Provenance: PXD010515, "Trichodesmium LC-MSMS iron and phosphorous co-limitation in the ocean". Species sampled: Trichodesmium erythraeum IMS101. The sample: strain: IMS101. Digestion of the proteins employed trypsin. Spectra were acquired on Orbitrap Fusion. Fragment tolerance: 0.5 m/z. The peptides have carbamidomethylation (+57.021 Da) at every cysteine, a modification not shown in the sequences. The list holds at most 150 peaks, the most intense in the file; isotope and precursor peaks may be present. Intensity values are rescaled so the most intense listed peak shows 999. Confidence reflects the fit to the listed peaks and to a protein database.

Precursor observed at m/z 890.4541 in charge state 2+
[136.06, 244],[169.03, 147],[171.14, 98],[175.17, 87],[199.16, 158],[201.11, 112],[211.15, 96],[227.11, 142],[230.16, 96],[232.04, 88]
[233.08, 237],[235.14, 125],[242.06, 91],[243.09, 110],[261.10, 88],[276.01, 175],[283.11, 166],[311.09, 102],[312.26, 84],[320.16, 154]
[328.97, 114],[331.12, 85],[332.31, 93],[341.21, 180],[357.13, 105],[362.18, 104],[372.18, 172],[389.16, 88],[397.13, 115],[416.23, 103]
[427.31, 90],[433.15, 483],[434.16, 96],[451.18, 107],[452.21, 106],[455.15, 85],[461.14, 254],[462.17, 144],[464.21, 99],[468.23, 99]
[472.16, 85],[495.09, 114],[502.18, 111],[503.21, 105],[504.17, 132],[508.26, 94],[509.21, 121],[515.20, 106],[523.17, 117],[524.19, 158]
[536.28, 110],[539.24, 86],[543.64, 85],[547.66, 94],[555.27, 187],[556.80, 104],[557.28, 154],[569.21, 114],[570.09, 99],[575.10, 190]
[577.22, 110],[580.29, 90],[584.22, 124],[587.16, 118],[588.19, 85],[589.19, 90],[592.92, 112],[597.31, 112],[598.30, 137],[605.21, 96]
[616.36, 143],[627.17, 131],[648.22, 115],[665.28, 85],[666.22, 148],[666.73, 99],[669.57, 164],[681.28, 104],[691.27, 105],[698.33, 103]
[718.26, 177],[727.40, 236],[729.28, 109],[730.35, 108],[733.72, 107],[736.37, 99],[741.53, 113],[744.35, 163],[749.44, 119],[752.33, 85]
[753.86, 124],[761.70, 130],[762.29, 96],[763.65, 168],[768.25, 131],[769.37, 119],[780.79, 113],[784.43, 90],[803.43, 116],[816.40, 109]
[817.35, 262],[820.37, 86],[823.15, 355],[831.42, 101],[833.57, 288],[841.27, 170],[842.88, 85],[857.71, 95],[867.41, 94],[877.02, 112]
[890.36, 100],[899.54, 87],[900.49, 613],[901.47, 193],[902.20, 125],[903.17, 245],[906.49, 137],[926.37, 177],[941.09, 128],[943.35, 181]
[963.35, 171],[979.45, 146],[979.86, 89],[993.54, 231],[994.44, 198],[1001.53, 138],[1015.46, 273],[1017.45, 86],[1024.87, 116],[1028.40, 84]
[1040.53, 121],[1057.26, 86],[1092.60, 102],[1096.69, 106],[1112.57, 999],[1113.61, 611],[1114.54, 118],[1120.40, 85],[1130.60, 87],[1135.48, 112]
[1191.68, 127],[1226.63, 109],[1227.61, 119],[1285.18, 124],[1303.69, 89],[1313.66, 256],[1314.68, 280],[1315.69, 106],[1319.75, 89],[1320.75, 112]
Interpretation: GVYFSNPDGVQNILTR
Chance of being right: 99%
Other candidates: none close
PTMs: none
Calculated mass: 1778.8951 Da
Explained intensity: 21%
Cleavages seen: 10 of 15
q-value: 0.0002
Measured neutral mass: 1778.894 Da
Identified fragments: 136.06 = imm(Y), 175.17 = y_1+, 320.16 = b_3+, 372.18 = y_3-NH3+, 389.16 = y_3+, 536.28 = b_5-H2O+, 598.30 = y_5-H2O+, 616.36 = y_5+, 727.40 = y_6-NH3+, 744.35 = y_6+, 900.49 = y_8+, 901.47 = y_8+ isotope, 1015.46 = y_9+, 1112.57 = y_10+, 1113.61 = y_10+ isotope, 1226.63 = y_11+, 1313.66 = y_12+